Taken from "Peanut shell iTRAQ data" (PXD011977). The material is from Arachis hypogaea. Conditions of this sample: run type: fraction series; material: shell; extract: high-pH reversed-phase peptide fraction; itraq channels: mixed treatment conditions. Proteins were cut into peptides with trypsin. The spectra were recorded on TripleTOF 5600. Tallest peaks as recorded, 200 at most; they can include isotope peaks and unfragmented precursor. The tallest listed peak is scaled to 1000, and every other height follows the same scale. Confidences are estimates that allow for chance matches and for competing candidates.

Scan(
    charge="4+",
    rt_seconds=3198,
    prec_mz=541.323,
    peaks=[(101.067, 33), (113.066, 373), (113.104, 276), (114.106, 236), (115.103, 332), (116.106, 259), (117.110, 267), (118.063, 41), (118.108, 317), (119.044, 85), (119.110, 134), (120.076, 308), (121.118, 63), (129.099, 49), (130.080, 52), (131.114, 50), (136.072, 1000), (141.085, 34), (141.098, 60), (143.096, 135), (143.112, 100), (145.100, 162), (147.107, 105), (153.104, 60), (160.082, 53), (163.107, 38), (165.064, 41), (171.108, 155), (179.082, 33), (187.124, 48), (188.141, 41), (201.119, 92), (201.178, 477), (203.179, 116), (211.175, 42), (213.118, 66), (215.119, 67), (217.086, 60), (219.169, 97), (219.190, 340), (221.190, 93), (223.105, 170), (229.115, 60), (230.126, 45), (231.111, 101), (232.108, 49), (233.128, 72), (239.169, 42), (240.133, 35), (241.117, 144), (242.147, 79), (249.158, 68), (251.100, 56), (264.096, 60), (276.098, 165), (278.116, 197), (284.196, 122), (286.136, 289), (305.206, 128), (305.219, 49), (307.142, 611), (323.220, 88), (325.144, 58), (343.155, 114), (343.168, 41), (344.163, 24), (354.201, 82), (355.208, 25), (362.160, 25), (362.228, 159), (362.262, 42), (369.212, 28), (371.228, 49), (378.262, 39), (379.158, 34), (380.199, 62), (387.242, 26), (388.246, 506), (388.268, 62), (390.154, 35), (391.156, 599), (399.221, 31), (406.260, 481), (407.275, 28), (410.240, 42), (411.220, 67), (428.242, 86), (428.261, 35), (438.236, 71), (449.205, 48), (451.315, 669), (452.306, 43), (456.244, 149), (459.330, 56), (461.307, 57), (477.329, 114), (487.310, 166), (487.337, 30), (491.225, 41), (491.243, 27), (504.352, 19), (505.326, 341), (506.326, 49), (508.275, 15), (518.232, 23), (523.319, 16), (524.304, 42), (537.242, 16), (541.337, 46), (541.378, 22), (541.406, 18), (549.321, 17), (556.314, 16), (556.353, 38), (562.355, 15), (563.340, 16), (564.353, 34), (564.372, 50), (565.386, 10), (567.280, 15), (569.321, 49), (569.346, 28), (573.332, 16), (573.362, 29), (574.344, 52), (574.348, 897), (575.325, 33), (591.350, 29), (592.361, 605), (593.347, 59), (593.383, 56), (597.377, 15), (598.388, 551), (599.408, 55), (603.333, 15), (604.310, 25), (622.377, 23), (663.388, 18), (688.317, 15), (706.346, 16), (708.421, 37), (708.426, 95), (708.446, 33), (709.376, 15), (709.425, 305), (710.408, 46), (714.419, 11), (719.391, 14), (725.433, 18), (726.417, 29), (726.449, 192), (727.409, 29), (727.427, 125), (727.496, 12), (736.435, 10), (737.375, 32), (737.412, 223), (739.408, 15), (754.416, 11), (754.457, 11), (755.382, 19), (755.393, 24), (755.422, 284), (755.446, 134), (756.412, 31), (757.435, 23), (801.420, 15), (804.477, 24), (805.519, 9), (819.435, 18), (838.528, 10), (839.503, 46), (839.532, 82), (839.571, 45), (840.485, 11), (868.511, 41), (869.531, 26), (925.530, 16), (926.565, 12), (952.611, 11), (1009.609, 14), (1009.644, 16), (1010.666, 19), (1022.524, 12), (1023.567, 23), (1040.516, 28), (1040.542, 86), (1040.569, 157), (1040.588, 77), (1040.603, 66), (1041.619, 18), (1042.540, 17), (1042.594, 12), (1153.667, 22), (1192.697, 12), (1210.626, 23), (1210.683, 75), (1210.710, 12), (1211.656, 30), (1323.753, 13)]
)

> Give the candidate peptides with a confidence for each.
(+304.21)-TVSYLGDLGLLQFK(+304.21)
Assignment confidence: high, 99%

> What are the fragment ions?
tag reporter 113.104; tag reporter 114.106; tag reporter 115.103; tag reporter 116.106; tag reporter 117.110; tag reporter 118.108; tag reporter 119.110; tag reporter 121.118; internal LGL 284.196; a(1) 378.262; b(1) 406.260; internal YLGD 449.205; y(1) 451.315; a(2) 477.329; b(2)-H2O 487.310; b(2) 505.326; b(2) M+1 506.326; a(3) 564.372; b(3)-H2O 574.348; b(3) 592.361; y(2) 598.388; y(3)-NH3 709.425; y(3) 726.449; a(4) 727.427; b(4)-H2O 737.412; b(4) 755.422; y(4) 839.532; b(5) 868.511; b(6) 925.530; y(5) 952.611; y(6) 1009.644; b(7) 1040.569; b(9) 1210.683; b(10) 1323.753

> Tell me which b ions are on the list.
b1, b2, b3, b4, b5, b6, b7, b9 and b10.